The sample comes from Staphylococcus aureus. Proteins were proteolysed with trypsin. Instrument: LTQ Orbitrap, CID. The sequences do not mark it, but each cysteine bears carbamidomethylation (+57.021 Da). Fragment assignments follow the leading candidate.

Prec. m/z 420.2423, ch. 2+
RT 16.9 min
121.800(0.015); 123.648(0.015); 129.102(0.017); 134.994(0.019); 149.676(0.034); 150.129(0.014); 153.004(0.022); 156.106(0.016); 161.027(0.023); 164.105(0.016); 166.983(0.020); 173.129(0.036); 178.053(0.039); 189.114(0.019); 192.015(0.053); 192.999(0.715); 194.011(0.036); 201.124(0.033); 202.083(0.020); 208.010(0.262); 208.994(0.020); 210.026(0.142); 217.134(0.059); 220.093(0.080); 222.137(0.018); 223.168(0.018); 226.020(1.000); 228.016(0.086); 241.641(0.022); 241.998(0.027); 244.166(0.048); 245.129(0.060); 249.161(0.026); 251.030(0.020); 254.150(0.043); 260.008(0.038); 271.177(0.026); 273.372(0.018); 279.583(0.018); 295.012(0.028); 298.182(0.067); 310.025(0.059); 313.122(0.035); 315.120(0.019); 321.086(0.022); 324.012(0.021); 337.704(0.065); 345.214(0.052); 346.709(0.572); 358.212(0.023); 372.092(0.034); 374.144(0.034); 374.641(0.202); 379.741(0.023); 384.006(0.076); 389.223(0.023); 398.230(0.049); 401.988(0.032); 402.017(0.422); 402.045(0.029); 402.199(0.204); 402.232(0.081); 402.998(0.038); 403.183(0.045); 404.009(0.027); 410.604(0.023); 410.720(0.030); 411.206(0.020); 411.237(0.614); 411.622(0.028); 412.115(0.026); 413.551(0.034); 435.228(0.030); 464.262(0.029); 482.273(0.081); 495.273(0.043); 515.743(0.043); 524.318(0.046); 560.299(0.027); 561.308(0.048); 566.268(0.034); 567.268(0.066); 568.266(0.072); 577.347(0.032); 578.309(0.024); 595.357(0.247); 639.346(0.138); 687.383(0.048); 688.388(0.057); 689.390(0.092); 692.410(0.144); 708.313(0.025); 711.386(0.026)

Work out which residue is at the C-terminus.
Lysine, written K.

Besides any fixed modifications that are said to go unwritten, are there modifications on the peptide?
Nope.

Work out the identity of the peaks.
y2 +PK 244.166
y3 +T 345.214
y4 +H 482.273
y4^2+ 241.641
y5 +L 595.357
y5^2+ 298.182
y6 +P 692.410
y6^2+ 346.709
b2 +FP 245.129
b3 +L 358.212
b4 +H 495.273
y1-18 129.102
y4-18 464.262
y5-18 577.347
y6-18^2+ 337.704
b5-18 578.309
a2 217.134
prec-18^2+ 411.237

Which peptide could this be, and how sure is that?
FPLHTPK (probable)